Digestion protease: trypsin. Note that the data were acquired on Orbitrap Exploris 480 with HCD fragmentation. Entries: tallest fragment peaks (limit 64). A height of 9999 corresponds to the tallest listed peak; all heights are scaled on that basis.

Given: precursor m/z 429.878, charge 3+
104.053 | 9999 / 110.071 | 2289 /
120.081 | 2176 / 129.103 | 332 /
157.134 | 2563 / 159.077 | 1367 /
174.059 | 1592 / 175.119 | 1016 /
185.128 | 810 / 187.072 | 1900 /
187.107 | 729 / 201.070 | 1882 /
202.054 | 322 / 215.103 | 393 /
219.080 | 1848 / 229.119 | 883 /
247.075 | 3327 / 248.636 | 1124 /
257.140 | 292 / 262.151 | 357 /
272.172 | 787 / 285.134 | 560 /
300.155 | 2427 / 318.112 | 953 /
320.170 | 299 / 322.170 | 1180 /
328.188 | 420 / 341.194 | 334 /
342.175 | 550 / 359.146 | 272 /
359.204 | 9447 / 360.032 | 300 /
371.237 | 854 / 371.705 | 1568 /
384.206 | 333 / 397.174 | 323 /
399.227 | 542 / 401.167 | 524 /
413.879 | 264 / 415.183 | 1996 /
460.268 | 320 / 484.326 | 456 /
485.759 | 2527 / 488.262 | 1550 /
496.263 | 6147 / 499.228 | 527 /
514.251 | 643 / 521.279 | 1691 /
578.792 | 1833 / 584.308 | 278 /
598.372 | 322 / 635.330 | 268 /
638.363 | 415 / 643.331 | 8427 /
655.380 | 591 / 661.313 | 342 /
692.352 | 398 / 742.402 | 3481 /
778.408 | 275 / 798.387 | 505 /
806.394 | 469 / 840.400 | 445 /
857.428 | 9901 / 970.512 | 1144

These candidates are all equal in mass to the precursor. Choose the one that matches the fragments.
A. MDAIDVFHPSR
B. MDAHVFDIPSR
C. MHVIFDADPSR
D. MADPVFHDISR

A, that is, MDAIDVFHPSR. Matching the b and y ions to the spectrum gives 16 for A, 9 for B, 4 for C and 7 for D.

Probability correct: 99%
Ions assigned:
175.119 y1+
262.151 y2+
359.204 y3+
496.263 y4+
248.636 y4++
643.331 y5+
322.170 y5++
742.402 y6+
371.705 y6++
857.428 y7+
970.512 y8+
485.759 y8++
521.279 y9++
578.792 y10++
247.075 b2+
318.112 b3+
341.194 y3-H2O+
342.175 y3-NH3+
840.400 y7-NH3+
219.080 a2+
157.134 internal AI-CO
159.077 internal DA-CO
185.128 internal AI
187.072 internal DA
187.107 internal DV-CO
215.103 internal DV
229.119 internal ID
257.140 internal FH-CO
285.134 internal FH
300.155 internal DAI
328.188 internal IDV
384.206 internal VFH
399.227 internal AIDV
415.183 internal DAID
499.228 internal DVFH
104.053 imm M
110.071 imm H
120.081 imm F
Further peaks fit a co-eluting peptide: RYPAFGNLVPR (3+, m/z 430.58): y2+ 272.172, b2+ 320.170, y4+ 484.326, b4+ 488.262, y5+ 598.372, b5+ 635.330, b6+ 692.352, b7+ 806.394